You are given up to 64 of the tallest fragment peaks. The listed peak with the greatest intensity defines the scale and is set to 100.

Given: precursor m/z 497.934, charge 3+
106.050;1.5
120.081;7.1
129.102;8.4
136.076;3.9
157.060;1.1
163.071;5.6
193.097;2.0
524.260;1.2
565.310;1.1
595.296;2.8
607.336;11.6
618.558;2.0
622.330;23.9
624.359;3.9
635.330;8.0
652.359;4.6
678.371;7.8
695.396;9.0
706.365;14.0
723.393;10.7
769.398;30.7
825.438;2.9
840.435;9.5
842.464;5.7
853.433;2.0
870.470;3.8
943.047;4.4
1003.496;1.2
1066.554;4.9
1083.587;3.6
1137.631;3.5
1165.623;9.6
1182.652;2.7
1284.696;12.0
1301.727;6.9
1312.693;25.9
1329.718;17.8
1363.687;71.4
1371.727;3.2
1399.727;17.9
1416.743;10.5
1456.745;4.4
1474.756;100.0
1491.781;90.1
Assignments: y2 = 163.07, y5 = 565.31, y6 = 622.33, y7 = 769.40, y8 = 840.44, y9 = 1003.50, y12 = 1363.69, b5 = 652.36, b6 = 723.39, b9 = 1083.59, b10 = 1182.65, b11 = 1329.72, b12 = 1416.74, b5-NH3 = 635.33, b6-NH3 = 706.37, b7-NH3 = 853.43, b9-NH3 = 1066.55, b10-NH3 = 1165.62, b11-NH3 = 1312.69, b12-NH3 = 1399.73, a5 = 624.36, a6 = 695.40, a11 = 1301.73, p = 1491.78, internal-GRFY = 524.26, immonium F = 120.08, immonium Y = 136.08
Candidates, best first:
  KGRFYAFGRVFSG - very high
Mods: none
Molecular formula: C71H102N20O16
Bond coverage: 10 of 12
Protein match: Elongation factor 2 (EEF2, Q3SYU2)
Location: 407-419
Residues whose order the peaks leave open: G2-F4

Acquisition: The sample material stems from Bos taurus. The samples were not digested with a protease.